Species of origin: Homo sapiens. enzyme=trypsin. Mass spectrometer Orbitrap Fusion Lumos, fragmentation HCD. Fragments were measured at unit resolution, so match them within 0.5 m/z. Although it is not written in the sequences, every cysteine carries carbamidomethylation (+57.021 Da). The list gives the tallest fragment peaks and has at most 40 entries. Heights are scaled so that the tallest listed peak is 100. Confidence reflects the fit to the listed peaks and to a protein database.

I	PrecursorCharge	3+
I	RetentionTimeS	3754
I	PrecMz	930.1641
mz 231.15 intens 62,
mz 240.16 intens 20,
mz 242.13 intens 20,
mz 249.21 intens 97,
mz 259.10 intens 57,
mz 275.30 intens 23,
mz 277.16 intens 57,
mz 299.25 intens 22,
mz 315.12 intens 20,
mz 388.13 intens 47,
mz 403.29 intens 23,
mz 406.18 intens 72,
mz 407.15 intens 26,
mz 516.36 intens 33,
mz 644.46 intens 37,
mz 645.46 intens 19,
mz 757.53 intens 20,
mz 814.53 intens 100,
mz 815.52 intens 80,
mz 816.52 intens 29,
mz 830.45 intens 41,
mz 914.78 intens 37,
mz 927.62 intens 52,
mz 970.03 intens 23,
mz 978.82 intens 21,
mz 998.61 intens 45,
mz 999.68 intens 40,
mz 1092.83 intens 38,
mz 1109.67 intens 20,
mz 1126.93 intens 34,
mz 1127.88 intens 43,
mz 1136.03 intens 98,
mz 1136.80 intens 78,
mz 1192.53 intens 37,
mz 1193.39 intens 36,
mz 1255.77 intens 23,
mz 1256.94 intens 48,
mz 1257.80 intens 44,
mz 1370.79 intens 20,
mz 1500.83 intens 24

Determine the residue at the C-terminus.
Lysine, symbol K.

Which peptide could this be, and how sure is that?
EFEISNLQSKIEDEQALGIQLQKK, 0.99

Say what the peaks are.
ion	m/z
a2+	249.21
y2+	275.30
b2+	277.16
b3-H2O+	388.13
y3+	403.29
b3+	406.18
b3+ isotope	407.15
y4+	516.36
y5+	644.46
y6+	757.53
y7+	814.53
y16++	914.78
y8+	927.62
y17-NH3++ or y17-H2O++	970.03
y17++	978.82
y9+	998.61
y10-NH3+	1109.67
y20++	1136.03
y21++	1192.53
y11+	1255.77
y22++	1256.94
y12+	1370.79

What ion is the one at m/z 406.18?
The peak at m/z 406.18 belongs to b3+, i.e. the first 3 residues (EFE), charge 1+.

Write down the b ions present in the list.
b2 and b3.